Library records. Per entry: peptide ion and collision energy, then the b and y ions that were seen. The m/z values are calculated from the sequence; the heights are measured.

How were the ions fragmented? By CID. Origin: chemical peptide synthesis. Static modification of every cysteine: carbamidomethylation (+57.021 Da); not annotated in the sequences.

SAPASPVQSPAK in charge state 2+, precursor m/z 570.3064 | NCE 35
218.150 1 y2
256.129 1 b3
315.184 1 y6^2+
315.203 1 y3
327.166 2 b4
363.711 1 y7^2+
402.235 1 y4
407.227 1 y8^2+
414.198 3 b5
491.272 100 y10^2+
511.251 1 b6
526.790 1 y11^2+
530.293 1 y5
610.320 1 b7
629.362 1 y6
726.414 6 y7
738.378 1 b8
813.446 4 y8
825.410 1 b9
884.484 1 y9
981.536 2 y10
993.500 1 b11

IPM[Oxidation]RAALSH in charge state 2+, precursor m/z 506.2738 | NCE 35
156.077 17 y1
211.144 1 b2
214.119 1 y4^2+
243.109 14 y2
249.637 1 y5^2+
293.163 1 b5^2+
327.688 1 y6^2+
328.681 1 b6^2+
356.193 6 y3
358.180 1 b3
385.223 2 b7^2+
401.205 5 y7^2+
427.230 4 y4
428.739 1 b8^2+
449.732 100 y8^2+
498.267 18 y5
514.281 1 b4
585.318 3 b5
654.368 3 y6
656.355 9 b6
769.439 27 b7
801.404 4 y7
856.471 30 b8
898.456 3 y8

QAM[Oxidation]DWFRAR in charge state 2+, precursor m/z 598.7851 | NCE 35
175.119 4 y1
200.103 2 b2
246.156 6 y2
275.166 1 y4^2+
347.138 2 b3
368.206 100 y5^2+
402.257 4 y3
425.720 6 y6^2+
462.165 16 b4
476.211 2 b7^2+
499.237 5 y7^2+
511.729 5 b8^2+
534.756 8 y8^2+
549.326 36 y4
648.245 2 b5
735.405 79 y5
795.313 1 b6
850.432 4 y6
951.414 3 b7
997.467 1 y7
1022.451 8 b8
1068.504 2 y8

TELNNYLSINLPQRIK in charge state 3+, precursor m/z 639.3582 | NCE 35
231.098 7 b2
260.197 1 y2
272.682 1 y4^2+
321.208 1 y5^2+
344.182 1 b3
377.750 1 y6^2+
416.298 1 y3
434.772 1 y7^2+
458.225 1 b4
491.314 1 y8^2+
534.830 3 y9^2+
544.357 1 y4
572.267 1 b5
591.372 6 y10^2+
641.409 1 y5
672.904 5 y11^2+
729.925 7 y12^2+
735.331 1 b6
754.493 1 y6
786.946 28 y13^2+
843.489 100 y14^2+
848.415 1 b7
868.536 1 y7
885.481 1 b15^2+
908.010 3 y15^2+
935.447 1 b8
981.620 1 y8
1048.531 1 b9
1068.652 1 y9
1162.574 1 b10
1181.736 1 y10
1275.658 1 b11

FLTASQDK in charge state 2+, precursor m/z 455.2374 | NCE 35
147.113 1 y1
261.160 49 b2
262.140 7 y2
274.637 1 y5^2+
325.161 2 y6^2+
362.207 10 b3
381.703 1 y7^2+
390.198 2 y3
433.245 3 b4
477.230 12 y4
520.277 1 b5
548.267 18 y5
648.335 1 b6
649.315 100 y6
762.399 3 y7
763.362 3 b7

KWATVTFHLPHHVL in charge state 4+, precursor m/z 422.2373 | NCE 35
132.102 4 y1
158.094 1 b2^2+
169.101 1 y4^3+
201.452 2 y5^3+
231.170 1 y2
239.147 1 y6^3+
244.137 1 b4^2+
253.148 1 y4^2+
284.833 2 y7^3+
301.674 2 y5^2+
315.182 1 b2
333.856 3 y8^3+
344.195 3 b6^2+
358.216 2 y6^2+
362.203 1 b9^3+
367.538 28 y9^3+
386.219 5 b3
394.554 10 b10^3+
400.561 9 y10^3+
426.746 5 y7^2+
434.244 1 y11^3+
440.240 1 b11^3+
486.259 6 b8^2+
487.266 20 b4
500.280 22 y8^2+
505.288 2 y4
518.949 9 b13^3+
550.804 100 y9^2+
586.335 9 b5
591.327 1 b10^2+
600.338 10 y10^2+
602.341 6 y5
650.862 3 y11^2+
659.856 2 b11^2+
686.380 1 y12^2+
687.382 1 b6
715.425 3 y6
728.386 1 b12^2+
779.420 1 y13^2+
834.451 1 b7
852.484 1 y7

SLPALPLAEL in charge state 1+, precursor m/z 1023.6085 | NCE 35
298.176 1 b3
332.182 1 y3
369.213 1 b4
445.266 1 y4
482.297 8 b5
542.318 99 y5
579.350 1 b6
655.403 14 y6
692.434 15 b7
726.440 1 y7
763.471 21 b8
823.492 100 y8
892.514 35 b9
936.576 1 y9

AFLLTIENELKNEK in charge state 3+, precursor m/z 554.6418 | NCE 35
219.113 18 b2
259.650 1 y4^2+
316.192 1 y5^2+
332.197 14 b3
380.714 1 y6^2+
390.198 1 y3
437.735 2 y7^2+
445.281 7 b4
502.256 4 y8^2+
518.293 1 y4
546.329 3 b5
558.798 1 y9^2+
609.322 32 y10^2+
631.377 1 y5
659.413 1 b6
665.864 42 y11^2+
722.406 100 y12^2+
760.420 1 y6
788.455 1 b7
795.940 4 y13^2+
874.463 1 y7
1003.505 1 y8
1031.541 1 b9
1217.637 1 y10
1272.720 1 b11

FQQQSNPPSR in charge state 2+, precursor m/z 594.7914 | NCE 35
175.119 1 y1
262.151 1 y2
276.134 13 b2
285.653 1 y5^2+
329.169 1 y6^2+
359.204 7 y3
404.193 6 b3
456.257 100 y4
457.228 31 y8^2+
521.257 3 y9^2+
532.251 7 b4
570.299 11 y5
619.283 4 b5
657.331 14 y6
733.326 33 b6
785.390 16 y7
830.379 3 b7
913.449 34 y8
927.432 1 b8
1014.464 2 b9
1041.507 1 y9

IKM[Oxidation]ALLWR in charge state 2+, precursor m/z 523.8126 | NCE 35
175.119 3 y1
242.186 18 b2
294.187 1 y4^2+
329.705 1 y5^2+
361.198 12 y2
389.222 9 b3
403.223 2 y6^2+
460.259 6 b4
467.271 50 y7^2+
474.282 17 y3
573.343 6 b5
587.366 10 y4
658.404 36 y5
686.427 6 b6
805.439 100 y6
872.506 5 b7
933.534 1 y7